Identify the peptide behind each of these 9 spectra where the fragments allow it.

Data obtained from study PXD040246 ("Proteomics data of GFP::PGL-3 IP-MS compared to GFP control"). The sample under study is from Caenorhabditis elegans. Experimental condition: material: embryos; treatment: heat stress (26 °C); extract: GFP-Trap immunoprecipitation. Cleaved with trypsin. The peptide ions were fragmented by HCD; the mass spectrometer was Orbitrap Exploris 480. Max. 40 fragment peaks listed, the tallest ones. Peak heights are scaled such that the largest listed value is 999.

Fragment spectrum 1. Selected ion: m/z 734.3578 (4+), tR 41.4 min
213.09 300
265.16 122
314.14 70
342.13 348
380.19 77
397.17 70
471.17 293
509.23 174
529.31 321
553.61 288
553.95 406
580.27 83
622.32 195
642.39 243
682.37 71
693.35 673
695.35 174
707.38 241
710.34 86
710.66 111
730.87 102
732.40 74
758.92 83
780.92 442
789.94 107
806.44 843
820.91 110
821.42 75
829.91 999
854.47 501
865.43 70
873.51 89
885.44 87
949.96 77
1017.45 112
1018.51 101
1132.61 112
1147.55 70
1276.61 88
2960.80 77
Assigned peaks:
| m/z | ion |
|---|---|
| 529.31 | y5 |
| 265.16 | y5++ |
| 642.39 | y6 +I |
| 854.47 | y8 +PD |
| 695.35 | y12++ |
| 730.87 | y13++ +A |
| 829.91 | y15++ +PT |
| 553.61 | y15+++ |
| 380.19 | b3 +LEH |
| 622.32 | b5 +EI |
| 693.35 | b6 +A |
| 806.44 | b7 +L |
| 1018.51 | b9 +PD |
| 1147.55 | b10 +E |
| 1276.61 | b11 +E |
| 732.40 | y14-H3PO4++ |
| 780.92 | y15-H3PO4++ |
| 820.91 | y15-H2O++ |
| 885.44 | y16-H2O++ |
| 949.96 | y17-H2O++ |
| 213.09 | internal PD |
| 342.13 | internal PDE |
| 471.17 | internal PDEE |
| 553.95 | y15+++ isotope |
Best match: LEHEIALPDEEPTAPRTT[+79.9663]PDIPASVR (0.70) / LEHEIALPDEEPTAPRT[+79.9663]TPDIPASVR (0.15)
The site of the modification is ambiguous.
Neutral mass: 2933.402 Da

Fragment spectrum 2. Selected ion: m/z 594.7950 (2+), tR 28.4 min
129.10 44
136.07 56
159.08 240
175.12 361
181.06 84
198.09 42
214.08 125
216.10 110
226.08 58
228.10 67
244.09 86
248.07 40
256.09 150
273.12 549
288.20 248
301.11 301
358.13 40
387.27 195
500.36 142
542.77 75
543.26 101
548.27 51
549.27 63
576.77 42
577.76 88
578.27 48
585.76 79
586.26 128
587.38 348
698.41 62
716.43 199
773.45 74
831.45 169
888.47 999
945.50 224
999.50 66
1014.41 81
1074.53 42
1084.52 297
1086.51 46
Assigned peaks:
| m/z | ion |
|---|---|
| 175.12 | y1 +R |
| 288.20 | y2 +L |
| 387.27 | y3 +V |
| 500.36 | y4 +L |
| 587.38 | y5 +S |
| 716.43 | y6 +E |
| 831.45 | y7 +D |
| 888.47 | y8 +G |
| 1074.53 | y9 +E[+57.0215] |
| 301.11 | b2 +NE[+57.0215] |
| 358.13 | b3 +G |
| 698.41 | y6-H2O |
| 273.12 | a2 |
| 216.10 | internal E[+57.0215]G-CO |
| 226.08 | internal E[+57.0215]G-H2O |
| 244.09 | internal E[+57.0215]G |
Best match: NE[+57.0215]GDESLVLR (0.35) / [+57.0215]-NEGDESLVLR (0.35)
The site of the modification is ambiguous.
Neutral mass: 1187.575 Da

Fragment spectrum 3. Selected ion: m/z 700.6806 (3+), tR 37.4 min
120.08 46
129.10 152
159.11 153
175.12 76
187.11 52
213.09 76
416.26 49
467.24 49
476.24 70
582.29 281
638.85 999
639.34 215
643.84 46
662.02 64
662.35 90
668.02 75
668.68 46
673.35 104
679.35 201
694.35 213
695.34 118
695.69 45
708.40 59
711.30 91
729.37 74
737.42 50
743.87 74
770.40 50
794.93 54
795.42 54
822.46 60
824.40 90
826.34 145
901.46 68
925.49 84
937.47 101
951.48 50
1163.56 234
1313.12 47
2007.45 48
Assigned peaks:
| m/z | ion |
|---|---|
| 175.12 | y1 +R |
| 416.26 | y3 +QI |
| 694.35 | y5 +YD |
| 822.46 | y6 +K |
| 951.48 | y7 +E |
| 476.24 | y7++ |
| 1163.56 | y9 +PD |
| 582.29 | y9++ |
| 795.42 | y13++ |
| 711.30 | b6 |
| 824.40 | b7 +L |
| 937.47 | b8 +L |
| 467.24 | y7-H2O++ |
| 695.34 | b12-NH3++ |
| 668.02 | prec-H3PO4+++ |
Best match: KTS[+79.9663]NSLLLPDEKYDQIR (0.50) / KT[+79.9663]SNSLLLPDEKYDQIR (0.40) / KTSNS[+79.9663]LLLPDEKYDQIR (0.05)
The site of the modification is ambiguous.
Neutral mass: 2099.020 Da

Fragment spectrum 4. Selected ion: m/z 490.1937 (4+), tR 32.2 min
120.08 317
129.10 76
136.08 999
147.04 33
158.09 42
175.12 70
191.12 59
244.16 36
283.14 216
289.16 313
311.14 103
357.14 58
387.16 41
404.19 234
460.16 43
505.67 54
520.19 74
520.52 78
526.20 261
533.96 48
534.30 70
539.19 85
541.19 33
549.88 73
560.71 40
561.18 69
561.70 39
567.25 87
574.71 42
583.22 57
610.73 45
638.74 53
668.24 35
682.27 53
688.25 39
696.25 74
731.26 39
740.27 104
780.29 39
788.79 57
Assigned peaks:
| m/z | ion |
|---|---|
| 175.12 | y1 +R |
| 289.16 | y3 +GG |
| 404.19 | y4 +D |
| 567.25 | y5 +Y |
| 682.27 | y6 +D |
| 610.73 | y11++ |
| 668.24 | y12++ +D |
| 740.27 | y14++ +GS |
| 788.79 | y15++ +P |
| 311.14 | b2 +YF |
| 158.09 | y1-NH3 |
| 387.16 | y4-NH3 |
| 731.26 | y14-H2O++ |
| 780.29 | y15-NH3++ |
| 283.14 | a2 |
| 357.14 | internal PGSD |
| 120.08 | immonium F |
| 136.08 | immonium Y |
Best match: YFAPGSDVSDAQDYDGGR with a calcium ion in place of two protons (+37.947 Da) (unlocalised) (0.90)
Neutral mass: 1956.746 Da

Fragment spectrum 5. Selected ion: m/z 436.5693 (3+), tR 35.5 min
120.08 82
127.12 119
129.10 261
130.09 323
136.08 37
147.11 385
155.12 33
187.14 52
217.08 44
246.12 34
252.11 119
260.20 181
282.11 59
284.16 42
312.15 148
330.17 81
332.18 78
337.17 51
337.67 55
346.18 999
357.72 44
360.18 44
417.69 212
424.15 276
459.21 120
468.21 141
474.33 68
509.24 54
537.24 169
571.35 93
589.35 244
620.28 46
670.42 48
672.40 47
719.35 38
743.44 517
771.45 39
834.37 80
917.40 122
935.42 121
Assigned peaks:
| m/z | ion |
|---|---|
| 147.11 | y1 +K |
| 260.20 | y2 +I |
| 187.14 | y3++ +I |
| 474.33 | y4 +T |
| 589.35 | y5 +D |
| 771.45 | y7 +T[-18.0106]V |
| 252.11 | b2 +HN |
| 424.15 | b4 +GD |
| 537.24 | b5 +L |
| 620.28 | b6 +T[-18.0106] |
| 719.35 | b7 +V |
| 360.18 | b7++ |
| 834.37 | b8 +D |
| 417.69 | b8++ |
| 935.42 | b9 +T |
| 468.21 | b9++ |
| 129.10 | y1-H2O |
| 130.09 | y1-NH3 |
| 571.35 | y5-H2O |
| 670.42 | y6-H2O |
| 917.40 | b9-H2O |
| 459.21 | b9-H2O++ |
| 509.24 | a5 |
| 217.08 | internal DT |
| 312.15 | internal DLT[-18.0106] |
| 330.17 | internal DTI |
Best match: HNGDLT[-18.0106]VDTIIK (0.75)
Neutral mass: 1306.686 Da

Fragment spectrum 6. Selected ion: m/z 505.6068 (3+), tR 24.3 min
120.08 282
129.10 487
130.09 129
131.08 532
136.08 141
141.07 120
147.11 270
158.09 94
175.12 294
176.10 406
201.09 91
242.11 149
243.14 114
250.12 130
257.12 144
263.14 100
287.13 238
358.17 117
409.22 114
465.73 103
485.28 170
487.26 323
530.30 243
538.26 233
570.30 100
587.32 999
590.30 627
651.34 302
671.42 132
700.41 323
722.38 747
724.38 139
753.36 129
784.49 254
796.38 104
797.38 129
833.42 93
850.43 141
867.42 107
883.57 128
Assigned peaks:
| m/z | ion |
|---|---|
| 175.12 | y1 +R |
| 530.30 | y4 +NQL |
| 587.32 | y5 +G |
| 700.41 | y6 +L |
| 158.09 | y1-NH3 |
| 570.30 | y5-NH3 |
| 120.08 | b2-H2O++ |
| 796.38 | b7-H2O |
| 797.38 | b7-H2O isotope |
Best match: QKEVEAELGNQLR as its M+1 isotope (0.90)
Calculated monoisotopic mass: 1512.7896 Da; Neutral mass: 1513.799 Da (M+1 peak)

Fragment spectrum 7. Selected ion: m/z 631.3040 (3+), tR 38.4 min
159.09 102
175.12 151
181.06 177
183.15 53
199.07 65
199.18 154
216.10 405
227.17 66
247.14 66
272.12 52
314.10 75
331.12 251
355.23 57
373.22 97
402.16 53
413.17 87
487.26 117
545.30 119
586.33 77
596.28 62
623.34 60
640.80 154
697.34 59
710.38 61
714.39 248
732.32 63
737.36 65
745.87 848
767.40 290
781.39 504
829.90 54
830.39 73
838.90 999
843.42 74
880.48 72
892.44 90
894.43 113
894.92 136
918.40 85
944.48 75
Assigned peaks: nothing assigned
Best match: no peptide assigned
Neutral mass: 1890.890 Da

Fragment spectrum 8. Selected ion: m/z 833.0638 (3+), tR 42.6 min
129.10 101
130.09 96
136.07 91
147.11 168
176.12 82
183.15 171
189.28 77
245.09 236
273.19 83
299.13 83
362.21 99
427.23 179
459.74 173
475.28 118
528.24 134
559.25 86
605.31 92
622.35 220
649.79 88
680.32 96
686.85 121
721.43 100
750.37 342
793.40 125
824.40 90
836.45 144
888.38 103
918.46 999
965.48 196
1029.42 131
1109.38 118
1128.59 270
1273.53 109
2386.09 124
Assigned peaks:
| m/z | ion |
|---|---|
| 147.11 | y1 +K |
| 475.28 | y5 |
| 622.35 | y6 +F |
| 721.43 | y7 +V |
| 836.45 | y8 +D |
| 965.48 | y9 +E |
| 680.32 | b5 |
| 793.40 | b6 +I |
| 528.24 | b8++ +FD |
| 888.38 | b15++ |
| 129.10 | y1-H2O |
| 130.09 | y1-NH3 |
| 649.79 | b11-H2O++ |
| 136.07 | immonium Y |
Best match: YELHHIFDSSSSQEDVFGTVAK as its M+1 isotope (0.90)
Calculated monoisotopic mass: 2495.1605 Da; Neutral mass: 2496.170 Da (M+1 peak)

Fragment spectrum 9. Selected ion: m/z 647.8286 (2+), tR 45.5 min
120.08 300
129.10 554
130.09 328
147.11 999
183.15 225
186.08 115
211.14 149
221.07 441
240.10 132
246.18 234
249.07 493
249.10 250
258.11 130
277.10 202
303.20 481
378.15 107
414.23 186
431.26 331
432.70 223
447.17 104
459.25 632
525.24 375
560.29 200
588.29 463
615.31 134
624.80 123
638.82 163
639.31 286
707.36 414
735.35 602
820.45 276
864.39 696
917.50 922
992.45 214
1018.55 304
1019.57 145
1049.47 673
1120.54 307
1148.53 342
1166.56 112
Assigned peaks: nothing assigned
Best match: unidentified
Neutral mass: 1293.643 Da